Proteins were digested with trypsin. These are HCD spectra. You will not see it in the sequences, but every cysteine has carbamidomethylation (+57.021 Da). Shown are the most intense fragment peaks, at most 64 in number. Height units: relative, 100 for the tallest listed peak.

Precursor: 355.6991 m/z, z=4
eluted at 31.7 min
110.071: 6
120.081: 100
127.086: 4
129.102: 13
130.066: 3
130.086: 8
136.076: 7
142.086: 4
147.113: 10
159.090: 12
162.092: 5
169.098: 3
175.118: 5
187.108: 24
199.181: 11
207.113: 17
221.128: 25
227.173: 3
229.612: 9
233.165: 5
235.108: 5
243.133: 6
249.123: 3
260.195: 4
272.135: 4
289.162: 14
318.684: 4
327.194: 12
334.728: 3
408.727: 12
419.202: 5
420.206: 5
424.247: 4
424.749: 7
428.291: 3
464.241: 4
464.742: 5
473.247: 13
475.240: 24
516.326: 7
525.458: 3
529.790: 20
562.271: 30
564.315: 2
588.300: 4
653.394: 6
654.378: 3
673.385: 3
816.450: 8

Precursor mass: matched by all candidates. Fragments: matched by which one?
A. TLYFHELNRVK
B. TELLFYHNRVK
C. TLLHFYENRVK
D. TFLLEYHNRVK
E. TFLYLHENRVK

D. For the b and y ions, the match counts are 2 for A, 6 for B, 2 for C, 8 for D and 4 for E.

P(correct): 0.99
Ions assigned: 110.071 imm. H | 120.081 imm. F | 129.102 y1-H2O | 130.086 y1-NH3 | 136.076 imm. Y | 147.113 y1 | 199.181 int(LL-CO) | 221.128 a2 | 227.173 int(LL) | 243.133 int(LE) | 249.123 b2 | 318.684 y5-NH3++ | 327.194 y5++ | 408.727 y6++ | 464.241 y7-H2O++ | 464.742 y7-H2O++ isotope | 473.247 y7++ | 516.326 y4 | 529.790 y8++ | 816.450 y6